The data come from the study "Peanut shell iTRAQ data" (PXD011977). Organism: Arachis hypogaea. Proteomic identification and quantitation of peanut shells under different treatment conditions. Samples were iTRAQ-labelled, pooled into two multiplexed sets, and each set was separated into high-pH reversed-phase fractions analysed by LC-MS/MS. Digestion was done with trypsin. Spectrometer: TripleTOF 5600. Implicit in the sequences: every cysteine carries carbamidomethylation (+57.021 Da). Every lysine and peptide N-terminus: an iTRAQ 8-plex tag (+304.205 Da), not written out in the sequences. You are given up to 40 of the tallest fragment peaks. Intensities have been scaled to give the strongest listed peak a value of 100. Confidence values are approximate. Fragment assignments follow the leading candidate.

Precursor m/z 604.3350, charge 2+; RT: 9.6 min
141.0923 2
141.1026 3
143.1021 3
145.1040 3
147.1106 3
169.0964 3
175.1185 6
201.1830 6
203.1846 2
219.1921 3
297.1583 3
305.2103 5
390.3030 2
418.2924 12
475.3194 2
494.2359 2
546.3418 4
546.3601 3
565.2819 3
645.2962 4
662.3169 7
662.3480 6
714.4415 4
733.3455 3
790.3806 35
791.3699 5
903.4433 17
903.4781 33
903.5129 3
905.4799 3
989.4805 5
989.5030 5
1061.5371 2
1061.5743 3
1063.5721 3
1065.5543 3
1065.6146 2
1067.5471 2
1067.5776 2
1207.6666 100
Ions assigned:
y1+ +R	175.1185
y4+ +MTS	494.2359
y5+ +A	565.2819
y6+ +P	662.3169
y8+ +GA	790.3806
b1+ +I	418.2924
b2+ +G	475.3194
b3+ +A	546.3601
b5+ +PA	714.4415
y6-NH3+	645.2962
a1+	390.3030
precursor+	1207.6666
cleaved tag	305.2103
Best hit: IGAPAMTSR
How sure: very high
Alternative assignments: nothing close
Bonds covered: 6 of 8
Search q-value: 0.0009
Neutral mass: 1206.655 Da